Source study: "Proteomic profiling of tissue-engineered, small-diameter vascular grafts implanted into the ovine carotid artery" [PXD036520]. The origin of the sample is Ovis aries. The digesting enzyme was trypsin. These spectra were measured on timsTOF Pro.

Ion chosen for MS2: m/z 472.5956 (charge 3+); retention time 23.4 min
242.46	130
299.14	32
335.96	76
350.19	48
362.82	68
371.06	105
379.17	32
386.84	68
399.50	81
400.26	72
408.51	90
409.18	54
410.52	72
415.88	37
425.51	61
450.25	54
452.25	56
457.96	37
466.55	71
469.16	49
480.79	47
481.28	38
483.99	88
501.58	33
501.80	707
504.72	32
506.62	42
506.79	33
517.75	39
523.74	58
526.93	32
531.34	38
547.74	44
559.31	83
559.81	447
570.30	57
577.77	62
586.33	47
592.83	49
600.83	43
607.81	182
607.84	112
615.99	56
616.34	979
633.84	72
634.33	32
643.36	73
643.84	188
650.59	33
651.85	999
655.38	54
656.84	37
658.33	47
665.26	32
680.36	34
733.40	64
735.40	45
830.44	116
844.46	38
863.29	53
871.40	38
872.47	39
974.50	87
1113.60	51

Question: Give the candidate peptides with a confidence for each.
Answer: IANDIRFLGSGPR [0.99]

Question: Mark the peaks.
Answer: 501.80 is y9++; 559.31 is y10++; 586.33 is y6; 607.81 is y11-NH3++; 616.34 is y11++; 651.85 is y12++; 733.40 is y7; 830.44 is b7; 872.47 is y8-NH3